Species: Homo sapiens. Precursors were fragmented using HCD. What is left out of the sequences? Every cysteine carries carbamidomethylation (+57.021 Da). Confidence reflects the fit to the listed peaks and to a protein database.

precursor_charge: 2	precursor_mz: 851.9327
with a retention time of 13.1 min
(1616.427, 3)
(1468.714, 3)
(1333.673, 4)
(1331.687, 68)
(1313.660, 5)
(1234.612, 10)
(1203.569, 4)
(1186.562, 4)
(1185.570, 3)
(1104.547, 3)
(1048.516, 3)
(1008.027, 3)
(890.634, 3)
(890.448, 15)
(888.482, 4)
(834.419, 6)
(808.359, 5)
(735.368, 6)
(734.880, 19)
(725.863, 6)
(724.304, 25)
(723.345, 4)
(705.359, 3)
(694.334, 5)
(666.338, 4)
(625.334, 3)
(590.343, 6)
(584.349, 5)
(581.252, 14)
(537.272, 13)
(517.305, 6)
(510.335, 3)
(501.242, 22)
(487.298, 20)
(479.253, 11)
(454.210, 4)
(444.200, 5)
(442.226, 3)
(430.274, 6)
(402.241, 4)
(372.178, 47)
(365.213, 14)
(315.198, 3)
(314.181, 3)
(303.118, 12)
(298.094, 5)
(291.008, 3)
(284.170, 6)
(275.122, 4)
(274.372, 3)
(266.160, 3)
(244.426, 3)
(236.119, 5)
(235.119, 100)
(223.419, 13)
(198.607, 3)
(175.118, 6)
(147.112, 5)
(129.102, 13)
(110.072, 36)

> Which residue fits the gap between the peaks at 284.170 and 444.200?
Difference 160.030, in line with cysteine (C) with carbamidomethylation (residue mass 160.031).

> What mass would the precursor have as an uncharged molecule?
1701.851 Da, from (m/z − 1.00728) × 2.

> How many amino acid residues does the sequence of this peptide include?
A total of 14 residues.

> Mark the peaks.
* 147.11 = y1
* 284.17 = y2
* 444.20 = y3
* 581.25 = y4
* 694.33 = y5
* 890.45 = y7
* 1234.61 = y10
* 1331.69 = y11
* 666.34 = y11 2+
* 1468.71 = y12
* 734.88 = y12 2+
* 235.12 = b2
* 372.18 = b3
* 129.10 = y1-H2O
* 266.16 = y2-H2O
* 1313.66 = y11-H2O
* 725.86 = y12-H2O 2+
* 275.12 = internal HH
* 298.09 = internal HC
* 442.23 = internal PSEK
* 110.07 = imm(H)

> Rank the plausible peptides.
{"PHHPSEKPVIHCHK": "near certain"}

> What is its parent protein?
Actin-binding LIM protein 1 (ABLIM1, O14639), residues 88 to 101.

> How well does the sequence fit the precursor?
Theoretical m/z = 851.9334, thus error = -0.8 ppm.

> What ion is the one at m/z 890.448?
The identity of the m/z 890.448 peak is y7: the last 7 residues (PVIHCHK), charge 1+.

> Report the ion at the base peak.
m/z: 235.119 | Ion: b2 | Description: the first 2 residues (PH), charge 1+